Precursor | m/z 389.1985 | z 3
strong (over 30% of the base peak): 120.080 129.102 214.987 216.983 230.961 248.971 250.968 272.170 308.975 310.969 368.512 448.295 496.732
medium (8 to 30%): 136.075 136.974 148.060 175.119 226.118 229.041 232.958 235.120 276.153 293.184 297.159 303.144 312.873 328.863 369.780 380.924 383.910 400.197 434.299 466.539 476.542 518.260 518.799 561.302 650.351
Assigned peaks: 148.06 y1, 276.15 y2, 518.26 y5, 303.14 y6++, 561.30 b5, 120.08 immonium F
Proposed peptide: KVGEFSGANKE (prob. 90%)
Modifications: none
Molecular formula: C50H80N14O18
Mass error: -3.3 ppm
Matched intensity: 16%
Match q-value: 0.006
Protein match: Thioredoxin (TXN, P10599)
Protein positions: 85-95
Protein's organism: Homo sapiens
Observed mass: 1164.574 Da
Residues the ladder does not order: K1-F5, G7-N9

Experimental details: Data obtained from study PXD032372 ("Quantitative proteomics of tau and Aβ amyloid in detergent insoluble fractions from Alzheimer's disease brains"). Derived from Homo sapiens. The proteins had been digested by Lys-N. Note that the data were acquired on Orbitrap Eclipse with HCD fragmentation.